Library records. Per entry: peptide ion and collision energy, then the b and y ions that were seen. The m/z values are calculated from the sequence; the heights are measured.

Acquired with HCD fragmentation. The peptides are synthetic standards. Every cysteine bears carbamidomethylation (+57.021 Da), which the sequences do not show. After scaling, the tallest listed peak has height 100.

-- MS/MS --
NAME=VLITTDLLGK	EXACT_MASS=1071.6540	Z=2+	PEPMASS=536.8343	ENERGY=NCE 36
mass | INTENSITY | assignment
--- | --- | ---
147.113 | 6 | y1
204.134 | 31 | y2
213.160 | 96 | b2
317.218 | 39 | y3
326.244 | 4 | b3
427.292 | 1 | b4
430.302 | 24 | y4
545.329 | 16 | y5
646.377 | 39 | y6
747.425 | 100 | y7
860.509 | 88 | y8
973.593 | 13 | y9

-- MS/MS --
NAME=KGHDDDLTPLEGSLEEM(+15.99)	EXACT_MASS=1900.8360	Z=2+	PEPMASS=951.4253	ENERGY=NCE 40
mass | INTENSITY | assignment
--- | --- | ---
166.053 | 100 | y1
186.124 | 4 | b2
295.096 | 20 | y2
323.183 | 15 | b3
424.138 | 3 | y3
438.210 | 12 | b4
441.701 | 4 | b8 2+
490.228 | 13 | b9 2+
546.770 | 3 | b10 2+
553.237 | 15 | b5
639.802 | 2 | b12 2+
668.263 | 23 | b6
781.348 | 19 | b7
882.395 | 52 | b8
1092.532 | 6 | b10

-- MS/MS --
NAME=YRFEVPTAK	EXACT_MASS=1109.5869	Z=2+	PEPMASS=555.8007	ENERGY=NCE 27
mass | INTENSITY | assignment
--- | --- | ---
147.113 | 71 | y1
218.150 | 43 | y2
319.198 | 5 | y3
320.172 | 8 | b2
348.179 | 5 | b5 2+
396.706 | 9 | b6 2+
416.250 | 53 | y4
447.229 | 10 | b7 2+
482.748 | 7 | b8 2+
515.319 | 22 | y5
596.283 | 36 | b4
695.351 | 100 | b5
791.430 | 14 | y7
893.452 | 54 | b7
964.489 | 91 | b8

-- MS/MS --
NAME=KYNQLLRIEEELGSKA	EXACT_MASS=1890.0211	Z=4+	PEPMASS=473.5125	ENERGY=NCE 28
mass | INTENSITY | assignment
--- | --- | ---
136.074 | 2 | imm Y
181.605 | 2 | y4 2+
218.150 | 9 | y2
238.147 | 10 | y5 2+
267.637 | 1 | b4 2+
292.166 | 1 | b2
305.182 | 7 | y3
306.184 | 1 | b7 3+
324.179 | 1 | b5 2+
362.203 | 80 | y4
380.721 | 1 | b6 2+
406.208 | 1 | b3
458.772 | 3 | b7 2+
472.921 | 1 | b11 3+
475.287 | 26 | y5
515.314 | 3 | b8 2+
534.267 | 12 | b4
579.835 | 19 | b9 2+
588.316 | 1 | y15 3+
604.330 | 3 | y6
622.846 | 12 | y11 2+
644.356 | 60 | b10 2+
647.351 | 3 | b5
679.388 | 2 | y12 2+
708.878 | 100 | b11 2+
743.417 | 1 | y13 2+

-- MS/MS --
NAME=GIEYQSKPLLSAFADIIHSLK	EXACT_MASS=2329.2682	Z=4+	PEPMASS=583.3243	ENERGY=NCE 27
mass | INTENSITY | assignment
--- | --- | ---
171.113 | 39 | b2
300.155 | 8 | b3
347.229 | 9 | y3
448.764 | 8 | y8 2+
484.288 | 11 | y4
508.964 | 11 | y14 3+
522.298 | 19 | y9 2+
557.816 | 9 | y10 2+
580.673 | 5 | y16 3+
597.372 | 10 | y5
601.332 | 19 | y11 2+
623.359 | 10 | y17 3+
657.874 | 8 | y12 2+
677.714 | 35 | y18 3+
720.728 | 100 | y19 3+
762.943 | 23 | y14 2+
825.483 | 13 | y7
870.506 | 14 | y16 2+
896.520 | 18 | y8
934.536 | 5 | y17 2+
1043.588 | 9 | y9

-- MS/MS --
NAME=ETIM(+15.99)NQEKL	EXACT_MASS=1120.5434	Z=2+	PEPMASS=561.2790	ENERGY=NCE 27
mass | INTENSITY | assignment
--- | --- | ---
132.102 | 14 | y1
231.098 | 18 | b2
260.197 | 49 | y2
344.182 | 4 | b3
389.239 | 21 | y3
389.692 | 18 | y6 2+
446.234 | 38 | y7 2+
491.217 | 4 | b4
495.732 | 1 | b8 2+
496.758 | 9 | y8 2+
517.298 | 13 | y4
605.260 | 4 | b5
631.341 | 67 | y5
733.319 | 5 | b6
778.376 | 100 | y6
862.361 | 8 | b7
891.460 | 47 | y7
990.456 | 2 | b8
992.508 | 5 | y8

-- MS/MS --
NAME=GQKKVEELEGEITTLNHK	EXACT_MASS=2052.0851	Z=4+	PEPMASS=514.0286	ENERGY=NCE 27
mass | INTENSITY | assignment
--- | --- | ---
147.113 | 19 | y1
186.087 | 10 | b2
256.153 | 5 | y4 2+
271.176 | 2 | b5 2+
284.172 | 8 | y2
306.677 | 14 | y5 2+
335.698 | 3 | b6 2+
357.201 | 35 | y6 2+
398.215 | 17 | y3
400.219 | 3 | b7 2+
413.743 | 12 | y7 2+
456.761 | 5 | b8 2+
481.256 | 19 | b13 3+
506.775 | 10 | y9 2+
511.299 | 34 | y4
521.282 | 15 | b9 2+
541.346 | 2 | b5
549.793 | 20 | b10 2+
571.296 | 11 | y10 2+
580.644 | 2 | y15 3+
612.346 | 54 | y5
614.314 | 100 | b11 2+
623.342 | 14 | y16 3+
627.838 | 5 | y11 2+
670.388 | 6 | b6
670.856 | 44 | b12 2+
692.359 | 2 | y12 2+
713.394 | 51 | y6
826.478 | 4 | y7
1227.622 | 4 | b11

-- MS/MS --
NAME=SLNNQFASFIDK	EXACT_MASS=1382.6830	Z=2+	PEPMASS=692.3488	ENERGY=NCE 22
mass | INTENSITY | assignment
--- | --- | ---
147.113 | 12 | y1
201.123 | 39 | b2
262.140 | 49 | y2
315.166 | 13 | b3
375.224 | 22 | y3
429.209 | 17 | b4
478.248 | 2 | y8 2+
522.292 | 21 | y4
535.269 | 5 | y9 2+
557.268 | 29 | b5
592.291 | 100 | y10 2+
609.324 | 47 | y5
648.833 | 8 | y11 2+
680.361 | 59 | y6
704.336 | 13 | b6
775.373 | 7 | b7
827.430 | 75 | y7
862.405 | 3 | b8
955.488 | 24 | y8
1009.474 | 3 | b9
1069.531 | 29 | y9
1122.558 | 7 | b10
1183.574 | 39 | y10
1237.585 | 4 | b11

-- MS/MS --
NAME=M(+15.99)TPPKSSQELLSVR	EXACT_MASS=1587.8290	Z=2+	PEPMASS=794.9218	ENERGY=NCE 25
mass | INTENSITY | assignment
--- | --- | ---
175.119 | 2 | y1
249.090 | 5 | b2
274.187 | 1 | y2
346.143 | 1 | b3
361.219 | 2 | y3
474.303 | 1 | y4
571.291 | 1 | b5
573.828 | 1 | y10 2+
587.388 | 1 | y5
622.354 | 2 | y11 2+
658.323 | 1 | b6
658.332 | 1 | b12 2+
670.880 | 100 | y12 2+
716.430 | 1 | y6
721.404 | 1 | y13 2+
844.489 | 1 | y7
931.521 | 2 | y8
1002.456 | 1 | b9
1018.553 | 5 | y9
1146.648 | 1 | y10
1228.624 | 1 | b11
1243.700 | 4 | y11
1340.753 | 7 | y12

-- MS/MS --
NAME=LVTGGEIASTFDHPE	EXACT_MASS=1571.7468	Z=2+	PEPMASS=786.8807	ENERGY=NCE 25
mass | INTENSITY | assignment
--- | --- | ---
148.060 | 8 | y1
213.160 | 66 | b2
245.113 | 19 | y2
314.207 | 18 | b3
371.229 | 4 | b4
382.172 | 11 | y3
497.199 | 5 | y4
557.293 | 27 | b6
644.267 | 12 | y5
670.377 | 21 | b7
680.804 | 69 | y13 2+
730.339 | 9 | y14 2+
741.414 | 13 | b8
745.315 | 17 | y6
832.347 | 67 | y7
903.384 | 100 | y8
1016.468 | 47 | y9
1145.511 | 13 | y10
1202.532 | 19 | y11
1259.554 | 34 | y12
1328.648 | 4 | b13
1360.602 | 64 | y13

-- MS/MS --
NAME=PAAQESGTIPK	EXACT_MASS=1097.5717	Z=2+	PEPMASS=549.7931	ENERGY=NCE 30
mass | INTENSITY | assignment
--- | --- | ---
147.113 | 29 | y1
169.097 | 54 | b2
240.134 | 29 | b3
244.166 | 100 | y2
357.250 | 5 | y3
368.193 | 9 | b4
430.230 | 6 | y8 2+
465.748 | 7 | y9 2+
497.235 | 8 | b5
584.267 | 5 | b6
602.351 | 13 | y6
731.393 | 20 | y7
742.337 | 7 | b8
855.421 | 13 | b9
859.452 | 17 | y8
930.489 | 41 | y9
1001.526 | 26 | y10